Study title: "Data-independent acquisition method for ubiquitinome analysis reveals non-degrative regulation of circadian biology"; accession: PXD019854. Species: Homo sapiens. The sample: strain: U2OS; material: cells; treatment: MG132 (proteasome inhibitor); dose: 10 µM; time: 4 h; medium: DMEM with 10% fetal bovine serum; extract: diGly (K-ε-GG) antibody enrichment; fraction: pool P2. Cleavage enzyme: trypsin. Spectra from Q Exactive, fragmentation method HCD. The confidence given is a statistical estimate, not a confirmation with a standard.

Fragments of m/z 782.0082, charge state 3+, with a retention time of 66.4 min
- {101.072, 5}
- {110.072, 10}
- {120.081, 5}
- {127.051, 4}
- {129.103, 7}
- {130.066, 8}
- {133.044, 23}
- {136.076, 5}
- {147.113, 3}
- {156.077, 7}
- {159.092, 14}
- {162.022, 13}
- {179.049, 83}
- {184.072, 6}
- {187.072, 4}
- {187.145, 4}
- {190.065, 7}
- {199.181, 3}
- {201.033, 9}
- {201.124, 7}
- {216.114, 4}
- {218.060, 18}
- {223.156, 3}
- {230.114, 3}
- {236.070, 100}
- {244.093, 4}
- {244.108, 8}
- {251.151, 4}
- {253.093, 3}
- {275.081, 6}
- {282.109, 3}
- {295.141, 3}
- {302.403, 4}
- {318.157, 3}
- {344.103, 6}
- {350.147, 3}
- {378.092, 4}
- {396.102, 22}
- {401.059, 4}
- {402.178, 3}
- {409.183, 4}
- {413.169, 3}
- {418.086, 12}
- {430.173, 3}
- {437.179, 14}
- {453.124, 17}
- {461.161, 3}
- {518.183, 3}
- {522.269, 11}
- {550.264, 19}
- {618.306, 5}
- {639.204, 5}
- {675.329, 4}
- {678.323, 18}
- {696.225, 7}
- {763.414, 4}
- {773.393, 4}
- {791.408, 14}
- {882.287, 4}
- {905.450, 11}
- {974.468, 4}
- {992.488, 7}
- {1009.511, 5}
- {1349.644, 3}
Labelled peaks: 179.049 y(1) | 236.070 y(2) | 396.102 y(3) | 453.124 y(4) | 639.204 y(5) | 696.225 y(6) | 882.287 y(8) | 437.179 b(4) | 550.264 b(5) | 678.323 b(6) | 791.408 b(7) | 905.450 b(8) | 992.488 b(9) | 1349.644 b(11) | 675.329 b(11)^2+ | 218.060 y(2)-H2O | 378.092 y(3)-H2O | 282.109 b(3)-H2O | 773.393 b(7)-H2O | 974.468 b(9)-H2O | 409.183 a(4) | 522.269 a(5) | 763.414 a(7) | 187.072 int GE | 216.114 int GW-CO | 223.156 int HI-CO | 244.093 int GEG | 244.108 int GW | 251.151 int HI | 253.093 int DH | 275.081 int GC[Carbamidomethyl]G | 350.147 int PDH | 430.173 int GEGW | 461.161 int GWGC[Carbamidomethyl] | 101.072 immonium Q | 110.072 immonium H | 133.044 immonium C(cam) | 159.092 immonium W
Rank 1: SPDHIQLNSK[GG]DIGEGWGC[Carbamidomethyl]GC[Carbamidomethyl], probability 99%
Mods: a diglycine remnant of ubiquitin on K10, carbamidomethylation on C18 and carbamidomethylation on C20
Formula: C96H146N30O35S2
Calculated mass: 2343.0008 Da
Mass error: +0.8 ppm
Bonds covered: 14 of 19
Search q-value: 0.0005
From protein: Ras-related protein Rab-43 (RAB43, Q86YS6)
Taxon: Homo sapiens
Measured neutral mass: 2343.003 Da